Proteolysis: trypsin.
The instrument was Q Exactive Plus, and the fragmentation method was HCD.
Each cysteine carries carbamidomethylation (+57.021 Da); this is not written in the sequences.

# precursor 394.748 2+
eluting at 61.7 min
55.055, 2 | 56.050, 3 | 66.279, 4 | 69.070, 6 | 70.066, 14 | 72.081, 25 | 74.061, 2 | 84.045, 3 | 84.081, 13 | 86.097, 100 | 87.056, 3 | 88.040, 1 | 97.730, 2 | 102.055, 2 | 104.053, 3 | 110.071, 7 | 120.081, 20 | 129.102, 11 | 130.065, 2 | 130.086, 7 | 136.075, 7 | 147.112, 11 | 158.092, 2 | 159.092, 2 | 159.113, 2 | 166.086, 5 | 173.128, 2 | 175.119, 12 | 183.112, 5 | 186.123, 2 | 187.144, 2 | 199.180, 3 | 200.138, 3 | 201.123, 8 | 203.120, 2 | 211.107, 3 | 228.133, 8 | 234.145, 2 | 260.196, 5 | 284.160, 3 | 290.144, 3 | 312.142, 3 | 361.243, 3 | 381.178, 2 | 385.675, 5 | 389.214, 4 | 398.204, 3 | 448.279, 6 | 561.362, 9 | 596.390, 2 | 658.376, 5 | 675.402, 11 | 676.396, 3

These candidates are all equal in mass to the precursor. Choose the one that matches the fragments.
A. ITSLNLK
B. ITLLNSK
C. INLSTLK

Select C (INLSTLK). How many b and y ions does each candidate match? 3 for A, 3 for B and 7 for C.

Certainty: 99%
Fragment annotation: 147.112: y(1) +K, 260.196: y(2) +L, 361.243: y(3) +T, 448.279: y(4) +S, 561.362: y(5) +L, 675.402: y(6) +N, 228.133: b(2) +IN, 129.102: y(1)-H2O, 130.086: y(1)-NH3, 658.376: y(6)-NH3, 211.107: b(2)-NH3, 200.138: a(2), 173.128: internal LS-CO, 183.112: internal LS-H2O, 201.123: internal LS, 74.061: T immonium, 84.081: K-NH3 immonium, 86.097: L/I immonium, 87.056: N immonium